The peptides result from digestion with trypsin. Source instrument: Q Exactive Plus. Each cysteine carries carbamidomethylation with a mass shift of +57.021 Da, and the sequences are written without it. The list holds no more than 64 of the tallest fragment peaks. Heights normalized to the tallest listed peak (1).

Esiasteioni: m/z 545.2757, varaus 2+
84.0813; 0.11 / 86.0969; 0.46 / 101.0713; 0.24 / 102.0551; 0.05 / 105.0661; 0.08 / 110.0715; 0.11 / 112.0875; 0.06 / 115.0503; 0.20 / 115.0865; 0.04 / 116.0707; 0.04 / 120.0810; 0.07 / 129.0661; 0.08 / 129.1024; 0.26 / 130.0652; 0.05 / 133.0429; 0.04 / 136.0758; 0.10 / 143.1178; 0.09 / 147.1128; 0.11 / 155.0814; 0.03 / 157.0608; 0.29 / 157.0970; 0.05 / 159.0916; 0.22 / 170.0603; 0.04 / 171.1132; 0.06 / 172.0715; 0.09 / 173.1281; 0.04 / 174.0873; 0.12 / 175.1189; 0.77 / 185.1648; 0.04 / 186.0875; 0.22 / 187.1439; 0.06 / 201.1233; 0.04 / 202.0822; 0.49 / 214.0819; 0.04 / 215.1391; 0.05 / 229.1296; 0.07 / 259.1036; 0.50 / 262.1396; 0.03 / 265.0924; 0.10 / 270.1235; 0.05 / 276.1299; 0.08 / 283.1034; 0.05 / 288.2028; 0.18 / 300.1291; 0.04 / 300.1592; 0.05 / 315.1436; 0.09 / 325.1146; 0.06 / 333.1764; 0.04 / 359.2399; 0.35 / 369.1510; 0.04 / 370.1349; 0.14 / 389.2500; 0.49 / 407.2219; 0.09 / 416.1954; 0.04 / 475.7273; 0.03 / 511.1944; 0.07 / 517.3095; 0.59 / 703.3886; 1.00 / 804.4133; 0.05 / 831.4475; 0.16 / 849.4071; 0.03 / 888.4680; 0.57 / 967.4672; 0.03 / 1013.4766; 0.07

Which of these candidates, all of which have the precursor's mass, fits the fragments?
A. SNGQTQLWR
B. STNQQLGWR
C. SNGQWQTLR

Selected: C, SNGQWQTLR. Matching the b and y ions to the spectrum gives 6 for A, 1 for B and 9 for C.

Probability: 99%
Peak identities: [(175.12, "y1"), (288.20, "y2"), (389.25, "y3"), (517.31, "y4"), (703.39, "y5"), (831.45, "y6"), (888.47, "y7"), (202.08, "b2"), (259.10, "b3"), (407.22, "y6-H2O^2+"), (369.15, "b4-H2O"), (370.13, "b4-NH3"), (174.09, "a2"), (172.07, "int NG"), (186.09, "int GQ"), (187.14, "int TL-CO"), (215.14, "int TL"), (300.13, "int NGQ"), (315.14, "int QW"), (416.20, "int WQT"), (86.10, "immonium L/I"), (101.07, "immonium Q"), (112.09, "immonium R-NH3"), (159.09, "immonium W")]